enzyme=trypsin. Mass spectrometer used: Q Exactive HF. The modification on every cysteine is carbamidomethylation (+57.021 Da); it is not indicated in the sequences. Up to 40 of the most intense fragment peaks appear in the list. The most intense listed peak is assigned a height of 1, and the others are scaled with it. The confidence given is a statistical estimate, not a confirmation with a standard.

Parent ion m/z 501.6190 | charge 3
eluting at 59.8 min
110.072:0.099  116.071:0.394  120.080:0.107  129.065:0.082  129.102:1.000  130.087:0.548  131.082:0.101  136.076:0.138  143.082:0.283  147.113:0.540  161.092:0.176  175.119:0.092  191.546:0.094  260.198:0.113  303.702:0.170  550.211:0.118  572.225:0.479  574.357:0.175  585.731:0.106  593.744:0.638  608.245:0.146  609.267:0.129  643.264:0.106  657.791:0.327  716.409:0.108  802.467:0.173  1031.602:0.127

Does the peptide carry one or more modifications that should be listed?
No, none to report.

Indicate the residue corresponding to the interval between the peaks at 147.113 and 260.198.
Spacing 113.085 -> leucine or isoleucine (L/I), residue mass 113.084.

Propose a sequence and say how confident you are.
AGTEITKDLSGGILK, confident

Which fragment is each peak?
- b_2, 129.065
- y_1-H2O, 129.102
- y_1-NH3, 130.087
- y_1, 147.113
- y_2, 260.198
- y_6, 574.357
- y_14++, 716.409
- y_8, 802.467
- y_10, 1031.602

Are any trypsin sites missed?
1 found, after K7.

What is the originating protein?
PTS mannose/fructose/sorbose transporter family subunit IID (IGS65_009085, A0AAX1K2R3), residues 165 to 179.